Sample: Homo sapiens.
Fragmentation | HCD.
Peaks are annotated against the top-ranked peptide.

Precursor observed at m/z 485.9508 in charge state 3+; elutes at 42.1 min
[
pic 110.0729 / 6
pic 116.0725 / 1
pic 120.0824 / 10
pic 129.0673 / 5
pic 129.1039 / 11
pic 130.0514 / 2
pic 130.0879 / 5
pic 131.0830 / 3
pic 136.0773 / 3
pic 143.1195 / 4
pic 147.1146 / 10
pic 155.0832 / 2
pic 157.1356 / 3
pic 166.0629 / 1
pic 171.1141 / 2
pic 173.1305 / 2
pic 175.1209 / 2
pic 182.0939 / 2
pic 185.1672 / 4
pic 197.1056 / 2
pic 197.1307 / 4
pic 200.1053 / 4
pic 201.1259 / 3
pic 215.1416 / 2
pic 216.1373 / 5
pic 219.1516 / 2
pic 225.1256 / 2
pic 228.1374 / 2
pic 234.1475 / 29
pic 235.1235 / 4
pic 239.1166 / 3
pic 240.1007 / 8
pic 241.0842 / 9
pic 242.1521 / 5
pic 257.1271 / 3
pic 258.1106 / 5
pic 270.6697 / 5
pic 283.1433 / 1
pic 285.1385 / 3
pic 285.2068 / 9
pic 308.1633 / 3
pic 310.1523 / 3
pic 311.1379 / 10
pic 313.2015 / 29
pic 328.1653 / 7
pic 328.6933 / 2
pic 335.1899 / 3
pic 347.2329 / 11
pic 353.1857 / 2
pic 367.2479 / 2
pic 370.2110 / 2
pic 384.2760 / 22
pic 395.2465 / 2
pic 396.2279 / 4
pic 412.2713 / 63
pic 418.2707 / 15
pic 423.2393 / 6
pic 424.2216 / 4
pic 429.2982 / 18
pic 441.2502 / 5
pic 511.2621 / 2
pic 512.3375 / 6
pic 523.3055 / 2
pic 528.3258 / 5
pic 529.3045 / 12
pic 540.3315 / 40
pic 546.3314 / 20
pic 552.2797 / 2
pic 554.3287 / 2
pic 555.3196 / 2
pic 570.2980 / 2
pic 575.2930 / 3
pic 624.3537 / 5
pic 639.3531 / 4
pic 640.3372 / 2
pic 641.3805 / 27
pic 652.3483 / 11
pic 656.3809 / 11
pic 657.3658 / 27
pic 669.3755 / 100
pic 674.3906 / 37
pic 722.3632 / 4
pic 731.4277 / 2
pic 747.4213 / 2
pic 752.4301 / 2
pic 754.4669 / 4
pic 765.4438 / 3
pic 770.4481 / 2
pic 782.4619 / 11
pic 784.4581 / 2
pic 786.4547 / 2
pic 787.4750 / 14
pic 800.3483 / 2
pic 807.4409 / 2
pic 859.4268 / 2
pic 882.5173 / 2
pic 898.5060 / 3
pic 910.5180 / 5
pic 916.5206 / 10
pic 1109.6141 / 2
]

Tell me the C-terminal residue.
Lysine (K).

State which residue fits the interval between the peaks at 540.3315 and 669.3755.
The gap is 129.0440, which matches glutamate (E), residue mass 129.0426.

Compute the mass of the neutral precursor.
By the relation M = (m/z − 1.00728) × 3, M is 1454.831 Da.

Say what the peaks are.
y1 147.1146
y2 234.1475
y3 347.2329
y4 418.2707
y5 546.3314
y6 674.3906
y7 787.4750
y8 916.5206
b3 313.2015
b4 412.2713
b5 540.3315
b5++ 270.6697
b6 669.3755
b6++ 335.1899
b7 782.4619
b8 910.5180
b10 1109.6141
y1-H2O 129.1039
y1-NH3 130.0879
y2-H2O 216.1373
y4-NH3++ 201.1259
y5-NH3 529.3045
y6-H2O 656.3809
y6-NH3 657.3658
y6-H2O++ 328.6933
y7-NH3 770.4481
y8-H2O 898.5060
b2-NH3 197.1056
b4-NH3 395.2465
b5-NH3 523.3055
b6-NH3 652.3483
a3 285.2068
a4 384.2760
a5 512.3375
a6 641.3805
a7 754.4669
QA internal 200.1053
VQ internal 228.1374
QE-H2O internal 240.1007
LQ internal 242.1521
QQ internal 257.1271
QE internal 258.1106
QQA internal 328.1653
LQQ internal 370.2110
LQQA internal 441.2502

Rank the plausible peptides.
RGVVQELQQAISK [very strong]

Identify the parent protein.
Elongation factor 1-delta (EEF1D, P29692), residues 95 to 107.

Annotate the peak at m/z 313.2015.
Identity of m/z 313.2015: b3 - the first 3 residues (RGV), charge 1+.

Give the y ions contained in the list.
y1, y2, y3, y4, y5, y6, y7 and y8.